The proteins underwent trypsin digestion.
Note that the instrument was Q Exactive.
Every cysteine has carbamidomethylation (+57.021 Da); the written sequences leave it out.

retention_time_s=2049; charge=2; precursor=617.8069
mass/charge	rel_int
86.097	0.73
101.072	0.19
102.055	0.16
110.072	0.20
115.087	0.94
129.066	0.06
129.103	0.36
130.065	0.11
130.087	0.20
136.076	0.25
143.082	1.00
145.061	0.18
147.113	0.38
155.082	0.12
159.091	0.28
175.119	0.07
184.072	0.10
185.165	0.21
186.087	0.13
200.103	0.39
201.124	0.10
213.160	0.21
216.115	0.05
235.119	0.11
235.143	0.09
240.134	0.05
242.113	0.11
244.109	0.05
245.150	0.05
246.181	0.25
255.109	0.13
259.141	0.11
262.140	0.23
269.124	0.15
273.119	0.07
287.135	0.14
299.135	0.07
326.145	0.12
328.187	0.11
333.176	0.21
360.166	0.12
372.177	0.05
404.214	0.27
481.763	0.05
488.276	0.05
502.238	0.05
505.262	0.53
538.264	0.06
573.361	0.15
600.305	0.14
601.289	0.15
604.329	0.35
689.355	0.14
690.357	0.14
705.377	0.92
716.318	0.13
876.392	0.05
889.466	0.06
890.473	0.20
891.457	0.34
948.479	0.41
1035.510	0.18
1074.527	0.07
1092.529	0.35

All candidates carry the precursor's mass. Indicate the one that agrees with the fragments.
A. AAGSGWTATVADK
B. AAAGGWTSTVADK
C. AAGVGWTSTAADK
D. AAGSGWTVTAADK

AAGSGWTVTAADK, candidate D.

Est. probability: 0.99
Fragment ions: AG-CO internal at 101.072, a2 at 115.087, AG internal at 129.066, y1-H2O at 129.103, y1-NH3 at 130.087, b2 at 143.082, GS internal at 145.061, y1 at 147.113, imm. W at 159.091, b3 at 200.103, TV internal at 201.124, GW-CO internal at 216.115, GW internal at 244.109, a4 at 259.141, y2 at 262.140, b4-H2O at 269.124, AGSG internal at 273.119, b4 at 287.135, b5-H2O at 326.145, y3 at 333.176, y4 at 404.214, y5 at 505.262, y6 at 604.329, y7 at 705.377, y8 at 891.457, y9 at 948.479, y10 at 1035.510, y11-H2O at 1074.527, y11 at 1092.529